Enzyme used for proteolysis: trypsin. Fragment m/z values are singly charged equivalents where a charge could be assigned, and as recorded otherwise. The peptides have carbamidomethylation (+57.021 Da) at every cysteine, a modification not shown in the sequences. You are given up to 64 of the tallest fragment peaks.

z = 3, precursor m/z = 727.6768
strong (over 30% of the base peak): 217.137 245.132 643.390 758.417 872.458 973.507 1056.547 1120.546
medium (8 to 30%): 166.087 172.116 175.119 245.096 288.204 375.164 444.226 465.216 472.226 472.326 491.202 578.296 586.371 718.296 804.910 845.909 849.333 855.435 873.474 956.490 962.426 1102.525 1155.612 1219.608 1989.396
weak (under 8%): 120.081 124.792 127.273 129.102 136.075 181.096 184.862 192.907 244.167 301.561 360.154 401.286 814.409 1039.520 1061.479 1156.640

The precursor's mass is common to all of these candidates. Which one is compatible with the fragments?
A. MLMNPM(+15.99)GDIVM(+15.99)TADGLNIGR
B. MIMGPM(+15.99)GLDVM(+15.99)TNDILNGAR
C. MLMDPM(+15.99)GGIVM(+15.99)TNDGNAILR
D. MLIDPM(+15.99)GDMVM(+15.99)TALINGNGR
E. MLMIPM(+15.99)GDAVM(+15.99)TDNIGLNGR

Best fit: C
b and y ions matched in the spectrum: 2 for A, 10 for B, 17 for C, 2 for D and 2 for E.

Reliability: 95%
Peak labels: y1 = 175.119, a2 = 217.137, internal PM(+15.99) = 245.096, b2 = 245.132, y2 = 288.204, y3 = 401.286, internal PM(+15.99)GGI = 472.226, y4 = 472.326, b4 = 491.202, y5 = 586.371, y6 = 643.390, y7 = 758.417, y16(2+) = 845.909, b8 = 849.333, y8-NH3 = 855.435, y8 = 872.458, y9-NH3 = 956.490, b9 = 962.426, y9 = 973.507, y10-CH4SO = 1056.547, b10 = 1061.479, y10-H2O = 1102.525, y10 = 1120.546, y11-CH4SO = 1155.612, y11 = 1219.608